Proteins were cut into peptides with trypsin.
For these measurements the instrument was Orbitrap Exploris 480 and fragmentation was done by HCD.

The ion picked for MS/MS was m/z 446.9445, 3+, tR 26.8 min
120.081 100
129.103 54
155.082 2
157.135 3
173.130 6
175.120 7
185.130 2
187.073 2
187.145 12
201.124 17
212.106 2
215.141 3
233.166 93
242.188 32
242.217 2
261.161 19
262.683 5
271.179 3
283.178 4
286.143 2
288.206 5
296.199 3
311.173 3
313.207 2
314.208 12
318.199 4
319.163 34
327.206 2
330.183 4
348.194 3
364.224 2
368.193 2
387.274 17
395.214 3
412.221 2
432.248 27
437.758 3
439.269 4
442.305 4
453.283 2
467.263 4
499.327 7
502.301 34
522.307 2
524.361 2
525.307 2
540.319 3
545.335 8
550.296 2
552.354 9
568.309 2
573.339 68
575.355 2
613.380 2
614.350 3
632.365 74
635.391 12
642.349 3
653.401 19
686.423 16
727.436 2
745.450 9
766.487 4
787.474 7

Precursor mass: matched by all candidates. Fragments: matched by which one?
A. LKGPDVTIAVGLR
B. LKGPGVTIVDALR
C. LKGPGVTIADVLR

C (LKGPGVTIADVLR). Ion types: b and y; matched: 3 for A, 11 for B and 13 for C.

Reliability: 99%
Fragment annotation: y1 at 175.120 | y2 at 288.206 | y3 at 387.274 | y4 at 502.301 | y5 at 573.339 | y6 at 686.423 | y7 at 787.474 | b2 at 242.188 | b5 at 453.283 | b6 at 552.354 | b7 at 653.401 | b7²⁺ at 327.206 | b8 at 766.487 | y2-NH3 at 271.179 | y11-H2O²⁺ at 540.319 | b7-H2O at 635.391 | b7-H2O²⁺ at 318.199 | a6 at 524.361 | internal GPG at 212.106 | internal KGP at 283.178 | internal ADV at 286.143 | internal VTI-H2O at 296.199 | internal GPGV at 311.173 | internal VTI at 314.208